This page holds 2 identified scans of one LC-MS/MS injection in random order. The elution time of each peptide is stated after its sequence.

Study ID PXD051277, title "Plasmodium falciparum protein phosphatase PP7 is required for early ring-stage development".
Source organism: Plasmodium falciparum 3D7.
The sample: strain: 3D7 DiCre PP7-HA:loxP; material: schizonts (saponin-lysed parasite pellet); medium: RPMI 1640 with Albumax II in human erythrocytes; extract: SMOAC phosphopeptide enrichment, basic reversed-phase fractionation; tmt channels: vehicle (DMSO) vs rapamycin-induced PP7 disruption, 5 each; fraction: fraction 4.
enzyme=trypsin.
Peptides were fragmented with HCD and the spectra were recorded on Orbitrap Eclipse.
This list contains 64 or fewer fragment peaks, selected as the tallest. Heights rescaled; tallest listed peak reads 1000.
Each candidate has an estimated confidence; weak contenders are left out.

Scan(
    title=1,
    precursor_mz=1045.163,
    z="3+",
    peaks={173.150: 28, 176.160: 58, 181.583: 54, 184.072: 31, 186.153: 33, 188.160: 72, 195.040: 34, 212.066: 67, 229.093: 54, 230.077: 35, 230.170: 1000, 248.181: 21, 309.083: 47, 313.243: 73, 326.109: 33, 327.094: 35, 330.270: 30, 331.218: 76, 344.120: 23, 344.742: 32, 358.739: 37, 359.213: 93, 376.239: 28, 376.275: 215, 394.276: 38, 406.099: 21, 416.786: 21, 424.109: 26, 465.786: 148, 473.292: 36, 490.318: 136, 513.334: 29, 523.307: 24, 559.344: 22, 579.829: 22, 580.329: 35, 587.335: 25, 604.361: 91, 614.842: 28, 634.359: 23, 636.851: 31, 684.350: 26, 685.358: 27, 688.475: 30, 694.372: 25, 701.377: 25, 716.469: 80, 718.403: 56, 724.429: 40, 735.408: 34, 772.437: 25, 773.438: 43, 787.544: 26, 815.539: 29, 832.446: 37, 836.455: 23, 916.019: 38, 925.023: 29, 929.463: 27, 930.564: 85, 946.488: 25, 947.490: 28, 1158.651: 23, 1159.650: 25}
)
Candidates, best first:
- (+229.16)-EK(+229.16)VDNNNNNDDNNNDNNNNNK(+229.16) 99%
Peak annotations: 376.275 -> y1 | 490.318 -> y2 | 604.361 -> y3 | 718.403 -> y4 | 832.446 -> y5 | 946.488 -> y6 | 359.213 -> b1 | 716.469 -> b2 | 358.739 -> b2^2 | 815.539 -> b3 | 930.564 -> b4 | 465.786 -> b4^2 | 1158.651 -> b6 | 579.829 -> b6^2 | 636.851 -> b7^2 | 473.292 -> y2-17 | 587.335 -> y3-17 | 701.377 -> y4-17 | 929.463 -> y6-17 | 685.358 -> b8-17^2 | 331.218 -> a1 | 688.475 -> a2 | 787.544 -> a3 | 344.120 -> DNN internal | 230.170 -> tag ion | 947.490 -> y6 13C | 1159.650 -> b6 13C
RT: 30.8 min

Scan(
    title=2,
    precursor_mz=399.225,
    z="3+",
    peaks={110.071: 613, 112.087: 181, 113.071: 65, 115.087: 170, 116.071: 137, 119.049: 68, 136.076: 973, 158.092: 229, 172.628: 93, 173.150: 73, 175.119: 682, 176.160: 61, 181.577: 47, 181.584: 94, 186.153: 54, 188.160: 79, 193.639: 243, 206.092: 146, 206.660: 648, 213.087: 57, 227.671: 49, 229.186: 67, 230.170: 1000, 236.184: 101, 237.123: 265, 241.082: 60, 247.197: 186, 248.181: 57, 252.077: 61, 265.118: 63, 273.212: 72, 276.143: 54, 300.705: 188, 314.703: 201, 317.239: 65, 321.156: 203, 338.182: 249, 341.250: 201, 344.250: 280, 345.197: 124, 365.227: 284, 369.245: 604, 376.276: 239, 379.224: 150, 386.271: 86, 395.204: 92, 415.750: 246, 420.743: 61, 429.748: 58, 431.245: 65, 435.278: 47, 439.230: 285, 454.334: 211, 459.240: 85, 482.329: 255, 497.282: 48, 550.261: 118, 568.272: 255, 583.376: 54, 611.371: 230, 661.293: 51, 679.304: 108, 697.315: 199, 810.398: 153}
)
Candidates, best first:
- (+229.16)-RIEETYR 99%
Peak annotations: 175.119 -> y1 | 338.182 -> y2 | 439.230 -> y3 | 568.272 -> y4 | 697.315 -> y5 | 810.398 -> y6 | 386.271 -> b1 | 193.639 -> b1^2 | 314.703 -> b3^2 | 379.224 -> b4^2 | 429.748 -> b5^2 | 158.092 -> y1-17 | 321.156 -> y2-17 | 550.261 -> y4-18 | 679.304 -> y5-18 | 482.329 -> b2-17 | 611.371 -> b3-17 | 420.743 -> b5-18^2 | 112.087 -> imm. R-17 | 136.076 -> imm. Y | 230.170 -> tag ion
RT: 32.0 min